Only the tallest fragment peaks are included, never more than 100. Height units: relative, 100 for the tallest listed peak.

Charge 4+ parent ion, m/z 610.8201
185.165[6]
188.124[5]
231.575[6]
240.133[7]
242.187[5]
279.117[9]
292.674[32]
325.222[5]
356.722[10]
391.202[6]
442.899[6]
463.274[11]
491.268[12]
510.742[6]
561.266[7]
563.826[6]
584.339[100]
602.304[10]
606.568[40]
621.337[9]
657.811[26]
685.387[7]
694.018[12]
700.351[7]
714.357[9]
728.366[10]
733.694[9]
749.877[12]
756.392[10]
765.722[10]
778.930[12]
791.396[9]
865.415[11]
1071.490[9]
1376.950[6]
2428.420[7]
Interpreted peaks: y6 = 584.339, y6^2 = 292.674, y7^2 = 356.722, y11^2 = 563.826, y12^2 = 621.337, y13^2 = 685.387, y20^3 = 733.694, b2 = 242.187, b6 = 756.392, b9 = 1071.490, b11^2 = 657.811, b12^2 = 714.357, b13^2 = 749.877, y3-H2O = 325.222, b14-H2O^2 = 791.396, parent-NH3^4 = 606.568
First choice: KLEQEQEGEKDIATEKPGSPVK
Confidence: very likely
Mods: none | Molecular formula: C104H174N28O39 | Calculated mass: 2439.2493 Da | Matched intensity: 64% | Cleavages seen: 9 of 21 | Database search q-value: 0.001 | Taxon: Mus musculus | Order taken from the database: K1-L2, E3-Q6, E7-E9, T14-E15, P17-K22

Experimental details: The biological material was derived from Mus musculus. The sample: material: brain. Cleavage enzyme: trypsin. MS used: Q Exactive.